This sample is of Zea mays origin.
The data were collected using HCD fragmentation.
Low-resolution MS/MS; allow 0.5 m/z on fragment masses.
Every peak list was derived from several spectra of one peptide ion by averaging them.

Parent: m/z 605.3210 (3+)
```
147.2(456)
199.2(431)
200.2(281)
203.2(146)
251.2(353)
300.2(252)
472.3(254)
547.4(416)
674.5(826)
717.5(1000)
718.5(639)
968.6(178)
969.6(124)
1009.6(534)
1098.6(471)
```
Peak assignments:
- y1, 147.2
- y4, 547.4
- y6, 717.5
- y8, 1009.6
- b9, 968.6
- b7-H2O, 674.5
- b9 isotope, 969.6
Top candidate: GVHLSPTIYEVADWVK
Posterior probability: 90%
Next best: nothing close
PTMs: none
Chemical formula: C85H128N20O24
Calculated mass: 1812.9410 Da
Explained intensity: 56%
Bond coverage: 5 of 15
Order not fixed by the main ion series: G1-I8, V11-A12, D13-V15